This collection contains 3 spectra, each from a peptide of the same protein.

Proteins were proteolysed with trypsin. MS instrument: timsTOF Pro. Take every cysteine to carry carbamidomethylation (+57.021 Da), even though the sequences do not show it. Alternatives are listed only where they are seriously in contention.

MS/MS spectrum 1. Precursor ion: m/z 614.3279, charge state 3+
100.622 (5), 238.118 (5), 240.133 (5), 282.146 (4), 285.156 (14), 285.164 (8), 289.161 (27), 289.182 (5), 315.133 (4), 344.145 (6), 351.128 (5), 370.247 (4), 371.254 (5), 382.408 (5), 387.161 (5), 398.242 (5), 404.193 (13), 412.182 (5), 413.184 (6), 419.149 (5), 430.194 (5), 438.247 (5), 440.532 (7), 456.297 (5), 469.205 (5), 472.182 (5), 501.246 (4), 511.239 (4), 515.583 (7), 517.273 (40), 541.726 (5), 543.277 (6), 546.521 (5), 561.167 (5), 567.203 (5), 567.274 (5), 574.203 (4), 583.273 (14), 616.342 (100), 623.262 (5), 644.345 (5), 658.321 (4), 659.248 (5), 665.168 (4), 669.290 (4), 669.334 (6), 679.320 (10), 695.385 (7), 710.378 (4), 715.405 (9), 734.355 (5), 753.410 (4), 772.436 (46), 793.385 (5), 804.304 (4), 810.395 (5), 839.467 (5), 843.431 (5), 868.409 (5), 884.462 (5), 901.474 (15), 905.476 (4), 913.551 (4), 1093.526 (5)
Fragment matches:
  289.16 y_2
  404.19 y_3
  517.27 y_4
  616.34 y_5
  715.41 y_6
  772.44 y_7
  901.47 y_8
  285.16 b_3
  398.24 b_4
  387.16 y_3-NH3
  884.46 y_8-NH3
  695.39 b_7-NH3
  810.40 b_8-NH3
  370.25 a_4
  430.19 int(LNSD)
Match: GINILNSDLEGVVLDNR (99%)

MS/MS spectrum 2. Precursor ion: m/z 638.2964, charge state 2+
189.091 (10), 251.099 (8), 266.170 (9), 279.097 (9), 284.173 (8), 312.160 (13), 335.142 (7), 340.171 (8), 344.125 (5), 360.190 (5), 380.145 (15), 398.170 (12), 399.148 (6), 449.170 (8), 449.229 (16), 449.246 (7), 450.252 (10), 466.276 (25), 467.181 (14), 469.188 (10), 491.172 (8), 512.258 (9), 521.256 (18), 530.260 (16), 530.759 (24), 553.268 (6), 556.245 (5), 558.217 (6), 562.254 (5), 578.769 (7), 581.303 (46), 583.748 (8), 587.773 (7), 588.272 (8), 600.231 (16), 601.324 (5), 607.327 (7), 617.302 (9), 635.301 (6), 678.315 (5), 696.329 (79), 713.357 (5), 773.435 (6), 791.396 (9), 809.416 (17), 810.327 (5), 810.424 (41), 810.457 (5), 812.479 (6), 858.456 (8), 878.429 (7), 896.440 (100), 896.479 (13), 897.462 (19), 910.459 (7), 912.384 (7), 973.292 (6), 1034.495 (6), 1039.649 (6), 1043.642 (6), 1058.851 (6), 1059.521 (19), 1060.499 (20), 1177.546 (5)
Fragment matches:
  466.28 y_3
  581.30 y_4
  696.33 y_5
  809.42 y_6
  896.44 y_7
  1059.52 y_8
  530.26 y_8^2
  587.77 y_9^2
  380.15 b_3
  467.18 b_4
  810.33 b_7
  449.25 y_3-NH3
  678.32 y_5-H2O
  791.40 y_6-H2O
  878.43 y_7-H2O
  521.26 y_8-H2O^2
  578.77 y_9-H2O^2
  449.17 b_4-H2O
  562.25 b_5-H2O
  189.09 a_2
  279.10 int(DY)
  588.27 y_9^2 iso1
Match: TDYSLDDYKR (99%)

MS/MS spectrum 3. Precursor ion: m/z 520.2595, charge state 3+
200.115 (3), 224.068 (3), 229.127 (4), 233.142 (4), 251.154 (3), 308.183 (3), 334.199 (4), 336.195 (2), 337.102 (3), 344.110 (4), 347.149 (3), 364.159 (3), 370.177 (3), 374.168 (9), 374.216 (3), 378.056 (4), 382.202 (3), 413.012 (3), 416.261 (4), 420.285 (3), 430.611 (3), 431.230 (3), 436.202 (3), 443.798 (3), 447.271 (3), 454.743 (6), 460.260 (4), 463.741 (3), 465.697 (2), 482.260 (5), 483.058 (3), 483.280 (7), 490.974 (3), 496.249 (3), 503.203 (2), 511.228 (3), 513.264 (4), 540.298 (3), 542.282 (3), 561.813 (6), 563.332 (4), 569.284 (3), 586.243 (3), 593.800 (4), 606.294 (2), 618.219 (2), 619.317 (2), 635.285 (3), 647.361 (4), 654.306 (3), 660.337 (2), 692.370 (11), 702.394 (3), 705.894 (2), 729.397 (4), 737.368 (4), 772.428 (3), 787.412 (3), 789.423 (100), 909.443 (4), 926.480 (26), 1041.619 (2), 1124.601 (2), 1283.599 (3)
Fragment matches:
  416.26 y_3
  563.33 y_4
  692.37 y_5
  789.42 y_6
  926.48 y_7
  463.74 y_7^2
  593.80 y_9^2
  909.44 y_7-NH3
  454.74 y_7-H2O^2
  364.16 int(HPE)
  374.17 int(PEF)
  431.23 int(GLM[Oxidation]L)
  511.23 int(HPEF)
Match: SDGLM[Oxidation]LHPEFLQR (99%)

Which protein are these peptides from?
Complement component C8 beta chain (LOC116045616, A0A8D0AA01, Sander lucioperca).

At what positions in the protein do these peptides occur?
GINILNSDLEGVVLDNR (178-194), SDGLMLHPEFLQR (308-320), TDYSLDDYKR (368-377).

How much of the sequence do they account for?
Covered residues: 40/592 (7%).